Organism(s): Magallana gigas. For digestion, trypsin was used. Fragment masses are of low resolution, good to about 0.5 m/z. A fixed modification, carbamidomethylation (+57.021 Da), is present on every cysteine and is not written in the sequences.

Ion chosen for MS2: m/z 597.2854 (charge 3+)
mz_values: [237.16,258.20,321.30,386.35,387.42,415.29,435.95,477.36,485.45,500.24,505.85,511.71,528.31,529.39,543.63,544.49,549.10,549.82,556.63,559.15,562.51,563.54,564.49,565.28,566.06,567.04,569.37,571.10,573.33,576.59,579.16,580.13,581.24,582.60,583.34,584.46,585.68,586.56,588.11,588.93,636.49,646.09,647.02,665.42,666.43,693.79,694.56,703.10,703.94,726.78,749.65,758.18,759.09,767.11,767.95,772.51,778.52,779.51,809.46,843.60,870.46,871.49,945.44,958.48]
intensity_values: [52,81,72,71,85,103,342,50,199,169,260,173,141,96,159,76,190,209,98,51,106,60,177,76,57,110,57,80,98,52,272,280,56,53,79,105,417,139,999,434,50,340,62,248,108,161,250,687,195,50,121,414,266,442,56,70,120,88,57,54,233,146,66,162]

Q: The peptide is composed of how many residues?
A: 17 residues in total.

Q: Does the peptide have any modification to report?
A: No, there is none to report.

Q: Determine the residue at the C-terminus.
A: That is lysine (K).

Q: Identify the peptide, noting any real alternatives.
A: SGLQNTGYVPHAEDSSK
Assignment confidence: firm, 99%

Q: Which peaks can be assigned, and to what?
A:
ion	m/z
b3	258.20
y3	321.30
b4	386.35
y7 2+	387.42
y8 2+	435.95
y9 2+	485.45
b5	500.24
y14 3+	511.71
y10 2+	567.04
a6	573.33
b6-H2O	583.34
y12 2+	646.09
y13 2+	703.10
y14 2+	767.11
y8	870.46
y8 isotope	871.49

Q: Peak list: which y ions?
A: y3, y7, y8, y9, y10, y12, y13 and y14.

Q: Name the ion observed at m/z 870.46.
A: Peak at m/z 870.46, assigned y8: the last 8 residues (PHAEDSSK), charge 1+.

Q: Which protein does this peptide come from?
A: Transporter (A0A8W8I280), residues 657 to 673 (shared; other genes: 2).